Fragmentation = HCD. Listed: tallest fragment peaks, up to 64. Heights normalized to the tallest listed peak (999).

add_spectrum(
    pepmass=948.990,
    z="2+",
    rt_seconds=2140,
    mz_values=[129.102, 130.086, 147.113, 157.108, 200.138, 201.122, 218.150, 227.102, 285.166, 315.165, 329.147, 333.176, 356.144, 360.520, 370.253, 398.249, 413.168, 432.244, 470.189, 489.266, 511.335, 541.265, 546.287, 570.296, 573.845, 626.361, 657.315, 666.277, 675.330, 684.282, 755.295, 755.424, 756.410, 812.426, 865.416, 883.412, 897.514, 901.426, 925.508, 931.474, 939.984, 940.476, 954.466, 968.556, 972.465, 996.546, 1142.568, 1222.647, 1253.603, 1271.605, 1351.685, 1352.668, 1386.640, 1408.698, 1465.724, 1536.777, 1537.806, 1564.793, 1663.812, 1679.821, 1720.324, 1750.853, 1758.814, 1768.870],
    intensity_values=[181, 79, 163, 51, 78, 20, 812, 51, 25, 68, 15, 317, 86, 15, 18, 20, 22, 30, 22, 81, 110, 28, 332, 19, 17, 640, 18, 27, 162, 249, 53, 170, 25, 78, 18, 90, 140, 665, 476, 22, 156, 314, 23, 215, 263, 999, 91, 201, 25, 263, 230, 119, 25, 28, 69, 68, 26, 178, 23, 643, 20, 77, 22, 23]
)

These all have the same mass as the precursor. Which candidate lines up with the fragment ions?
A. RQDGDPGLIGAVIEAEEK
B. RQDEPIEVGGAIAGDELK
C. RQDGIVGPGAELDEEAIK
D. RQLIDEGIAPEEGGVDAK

Option D. b and y ions matched: 3 for A, 4 for B, 4 for C and 26 for D.

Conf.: secure
Ions assigned:
129.10 y1-H2O
130.09 y1-NH3
147.11 y1
200.14 y2-H2O
201.12 y2-NH3
218.15 y2
227.10 int PE
285.17 b2
315.17 y3-H2O
329.15 int GGVD
333.18 y3
356.14 int PEE
370.25 a3
398.25 b3
413.17 int PEEG
432.24 y4
470.19 int PEEGG
489.27 y5
511.34 b4
546.29 y6
626.36 b5
657.32 y7-H2O
675.33 y7
812.43 b7
883.41 y9-H2O
897.51 a8
901.43 y9
925.51 b8
939.98 p-H2O^2+
940.48 p-NH3^2+
968.56 a9
972.47 y10
996.55 b9
1142.57 y12
1222.65 b11
1253.60 y13-H2O
1271.61 y13
1351.69 b12
1386.64 y14
1408.70 b13
1465.72 b14
1564.79 b15
1679.82 b16
1750.85 b17